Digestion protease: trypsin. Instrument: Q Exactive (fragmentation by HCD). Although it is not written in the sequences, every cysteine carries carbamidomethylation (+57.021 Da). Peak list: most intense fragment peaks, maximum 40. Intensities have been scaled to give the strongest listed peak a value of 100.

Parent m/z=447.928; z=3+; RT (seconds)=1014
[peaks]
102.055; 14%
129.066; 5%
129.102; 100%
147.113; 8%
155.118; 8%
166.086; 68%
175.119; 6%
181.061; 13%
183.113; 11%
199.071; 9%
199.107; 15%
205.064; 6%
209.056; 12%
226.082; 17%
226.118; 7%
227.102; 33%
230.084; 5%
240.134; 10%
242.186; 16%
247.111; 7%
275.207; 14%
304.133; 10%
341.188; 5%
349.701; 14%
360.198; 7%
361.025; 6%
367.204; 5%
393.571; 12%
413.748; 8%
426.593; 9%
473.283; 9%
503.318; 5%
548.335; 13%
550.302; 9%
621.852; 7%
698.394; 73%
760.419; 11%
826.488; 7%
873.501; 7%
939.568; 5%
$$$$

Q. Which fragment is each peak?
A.
698.394 y6
349.701 y6^2
548.335 y10^2
183.113 b2-CH4SO
304.133 b3
240.134 b3-CH4SO
473.283 y4
426.593 prec-CH4SO^3
413.748 y7^2
247.111 b2
826.488 y7
621.852 y11^2
360.198 y3
175.119 y1
341.188 y6-NH3^2
939.568 y8

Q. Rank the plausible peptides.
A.
1. VM[Oxidation]GVLKPQIQGR (99%)